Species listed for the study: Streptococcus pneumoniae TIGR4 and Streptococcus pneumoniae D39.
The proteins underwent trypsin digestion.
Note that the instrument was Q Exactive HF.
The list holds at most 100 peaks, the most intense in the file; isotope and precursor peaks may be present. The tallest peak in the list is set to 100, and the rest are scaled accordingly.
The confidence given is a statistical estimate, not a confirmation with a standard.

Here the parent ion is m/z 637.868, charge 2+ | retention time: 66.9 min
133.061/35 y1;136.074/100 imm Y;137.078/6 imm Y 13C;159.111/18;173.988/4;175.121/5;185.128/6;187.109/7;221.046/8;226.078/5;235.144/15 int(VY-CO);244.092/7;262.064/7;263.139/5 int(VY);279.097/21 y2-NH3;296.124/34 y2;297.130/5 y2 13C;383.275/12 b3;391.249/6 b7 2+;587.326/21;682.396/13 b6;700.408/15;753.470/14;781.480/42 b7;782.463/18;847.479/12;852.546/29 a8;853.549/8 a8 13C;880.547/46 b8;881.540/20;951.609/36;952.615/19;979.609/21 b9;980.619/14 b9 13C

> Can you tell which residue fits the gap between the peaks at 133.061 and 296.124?
Subtraction gives 163.063, which matches the residue mass of tyrosine (Y) (163.063).

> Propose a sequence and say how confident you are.
ILRPAMVVVYN
Estimated probability: 0.99

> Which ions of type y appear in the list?
y1 and y2.

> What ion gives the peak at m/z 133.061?
The ion y1 gives the peak at m/z 133.061; it corresponds to the last residue (N), charge 1+.

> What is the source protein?
Protein GrpE (grpE, Q04LY1, Streptococcus pneumoniae), residues 164 to 174.